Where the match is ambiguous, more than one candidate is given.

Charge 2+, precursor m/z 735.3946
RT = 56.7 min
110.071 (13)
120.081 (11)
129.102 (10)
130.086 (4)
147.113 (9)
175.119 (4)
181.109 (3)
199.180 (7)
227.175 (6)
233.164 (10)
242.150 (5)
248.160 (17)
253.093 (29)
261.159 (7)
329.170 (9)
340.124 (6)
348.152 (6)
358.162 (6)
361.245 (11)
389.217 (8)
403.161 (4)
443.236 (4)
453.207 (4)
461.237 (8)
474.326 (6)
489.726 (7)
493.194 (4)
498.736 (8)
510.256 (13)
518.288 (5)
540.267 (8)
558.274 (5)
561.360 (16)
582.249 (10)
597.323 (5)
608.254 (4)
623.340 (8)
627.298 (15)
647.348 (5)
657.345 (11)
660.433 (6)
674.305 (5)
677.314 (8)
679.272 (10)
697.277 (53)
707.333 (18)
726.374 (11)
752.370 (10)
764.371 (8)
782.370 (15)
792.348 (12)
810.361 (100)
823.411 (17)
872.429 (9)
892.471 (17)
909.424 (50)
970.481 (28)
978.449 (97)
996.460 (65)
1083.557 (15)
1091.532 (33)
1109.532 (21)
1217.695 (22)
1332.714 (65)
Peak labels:
* 110.071 = imm. H
* 129.102 = y1-H2O
* 130.086 = y1-NH3
* 147.113 = y1
* 199.180 = IL-CO internal
* 227.175 = IL internal
* 248.160 = y2
* 253.093 = b2
* 340.124 = b3
* 358.162 = LED internal
* 361.245 = y3
* 453.207 = b4
* 474.326 = y4
* 489.726 = b9-H2O^2
* 498.736 = b9^2
* 561.360 = y5
* 582.249 = b5
* 660.433 = y6
* 679.272 = b6-H2O
* 697.277 = b6
* 782.370 = a7
* 792.348 = b7-H2O
* 810.361 = b7
* 909.424 = b8
* 978.449 = b9-H2O
* 996.460 = b9
* 1091.532 = b10-H2O
* 1109.532 = b10
* 1217.695 = y11
* 1332.714 = y12
Top hit: HDSLEDLVSILTK
ID confidence: 99%
Mods: none; Error: -1.8 ppm; Explained intensity: 70%; Backbone bonds with an ion: 12 of 12; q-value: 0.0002; Stretches of unproven order: none

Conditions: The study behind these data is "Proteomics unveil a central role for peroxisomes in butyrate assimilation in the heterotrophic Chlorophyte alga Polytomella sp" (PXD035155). Sample origin: Polytomella sp. SAG 198.80. Sample conditions: strain: SAG 198.80; material: cells; medium: HAP medium with acetate (1 gC/L); time: exponential growth phase. The digestion used trypsin. Instrument for these spectra: Q Exactive HF.